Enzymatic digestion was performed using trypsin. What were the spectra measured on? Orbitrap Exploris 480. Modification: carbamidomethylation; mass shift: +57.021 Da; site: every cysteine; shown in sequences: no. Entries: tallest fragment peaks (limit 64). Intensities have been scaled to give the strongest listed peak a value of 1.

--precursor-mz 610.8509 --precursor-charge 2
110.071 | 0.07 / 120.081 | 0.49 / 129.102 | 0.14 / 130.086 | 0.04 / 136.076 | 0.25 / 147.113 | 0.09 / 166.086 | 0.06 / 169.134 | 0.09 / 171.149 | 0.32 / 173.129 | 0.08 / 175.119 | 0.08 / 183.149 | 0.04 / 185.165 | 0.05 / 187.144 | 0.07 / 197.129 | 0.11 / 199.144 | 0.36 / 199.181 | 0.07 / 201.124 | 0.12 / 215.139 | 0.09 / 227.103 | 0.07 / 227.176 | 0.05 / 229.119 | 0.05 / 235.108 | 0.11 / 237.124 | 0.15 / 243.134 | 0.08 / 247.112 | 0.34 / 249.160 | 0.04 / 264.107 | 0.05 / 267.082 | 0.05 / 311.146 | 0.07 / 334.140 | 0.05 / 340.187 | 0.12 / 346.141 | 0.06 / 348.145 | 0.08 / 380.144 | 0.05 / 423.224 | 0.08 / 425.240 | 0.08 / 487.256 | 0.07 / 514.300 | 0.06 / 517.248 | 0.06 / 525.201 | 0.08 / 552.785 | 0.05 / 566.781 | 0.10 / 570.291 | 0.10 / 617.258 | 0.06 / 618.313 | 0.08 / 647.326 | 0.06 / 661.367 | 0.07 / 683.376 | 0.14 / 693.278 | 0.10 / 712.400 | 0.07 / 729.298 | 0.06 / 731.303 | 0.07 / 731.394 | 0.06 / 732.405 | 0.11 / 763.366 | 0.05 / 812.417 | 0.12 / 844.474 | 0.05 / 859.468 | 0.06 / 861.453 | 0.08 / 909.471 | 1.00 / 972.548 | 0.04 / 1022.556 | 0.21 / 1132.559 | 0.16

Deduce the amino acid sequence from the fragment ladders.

Precursor: m/z 610.8509; charge: 2+; neutral mass: 1219.687 Da.

y ladder, starting at 19.018 for water plus a proton, read from the C-terminus:
y1 147.113: +128.095 = K
y3 423.224: +276.111 = possibly E + F (order not shown)
y4 570.291: +147.067 = F
y5 683.376: +113.085 = L/I
y6 812.417: +129.041 = E
y7 909.471: +97.054 = P
y8 1022.556: +113.085 = L/I
From: last y ion; to: whole peptide (MH+); difference: 198.14 = a gap consistent with V + V

That gives {198.14}LPELF{276.111}K; these steps do not settle the rest. Any L could be I.

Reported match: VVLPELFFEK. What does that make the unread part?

VV accounts for the 198.14 gap (calc. 198.137).
FE accounts for the 276.111 gap (calc. 276.111).
The peptide's calculated mass is 1219.685 Da.

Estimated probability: 0.99
Explained peaks:
ion	m/z
y7	909.471
immonium F	120.081
b2	199.144
a2	171.149
y8	1022.556
y5	683.376
y1-18	129.102
y6	812.417
LPE internal	340.187
y4	570.291
y1	147.113
y3	423.224
PELF internal	487.256
PELFFE internal	763.366
y1-17	130.086